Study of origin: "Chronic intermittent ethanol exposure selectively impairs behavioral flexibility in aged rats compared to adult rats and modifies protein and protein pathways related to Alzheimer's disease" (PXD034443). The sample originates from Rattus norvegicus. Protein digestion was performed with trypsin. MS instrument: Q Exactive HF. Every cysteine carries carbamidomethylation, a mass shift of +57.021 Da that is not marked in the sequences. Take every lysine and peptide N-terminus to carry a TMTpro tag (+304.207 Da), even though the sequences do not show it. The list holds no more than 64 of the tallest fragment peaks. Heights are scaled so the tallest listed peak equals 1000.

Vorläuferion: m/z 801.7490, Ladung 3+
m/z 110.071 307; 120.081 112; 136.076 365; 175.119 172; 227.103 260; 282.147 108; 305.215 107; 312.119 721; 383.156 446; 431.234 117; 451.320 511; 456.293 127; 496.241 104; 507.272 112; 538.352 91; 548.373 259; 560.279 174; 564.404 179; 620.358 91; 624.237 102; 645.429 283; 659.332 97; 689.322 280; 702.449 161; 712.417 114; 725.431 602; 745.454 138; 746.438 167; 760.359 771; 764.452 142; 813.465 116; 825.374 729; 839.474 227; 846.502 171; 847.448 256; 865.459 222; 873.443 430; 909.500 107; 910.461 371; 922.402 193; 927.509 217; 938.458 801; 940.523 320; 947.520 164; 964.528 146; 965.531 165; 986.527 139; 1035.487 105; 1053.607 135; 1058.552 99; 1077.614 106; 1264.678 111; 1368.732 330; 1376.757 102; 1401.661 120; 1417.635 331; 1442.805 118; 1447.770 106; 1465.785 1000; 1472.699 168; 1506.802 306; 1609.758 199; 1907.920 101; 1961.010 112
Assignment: SDCTGLPPSMLTNPATPLAR (very strong, 99%)
Modifications: only the fixed ones
Elemental formula: C96[13C]7H172N26[15N]2O33S2
Calculated monoisotopic mass: 2402.2259 Da
Mass error: -0.3 ppm
Cleavages seen: 10 of 19
Source protein: PiggyBac transposable element derived 5 (Pgbd5, D3ZSZ4)
Location: 370-389
Species: Rattus norvegicus
Order not shown by the fragments: S1-D2, C3-G5, P8-M10, P14-T16, P17-A19
Assignments: 1465.785 (y14); 938.458 (b6); 825.374 (b5); 725.431 (y7); 910.461 (a6); 1368.732 (y13); 940.523 (y9); 839.474 (y8); 175.119 (y1); 1053.607 (y10); 456.293 (y4); 507.272 (b2); 282.147 (int. PPS); 305.215 (intact tag); 1447.770 (y14-H2O)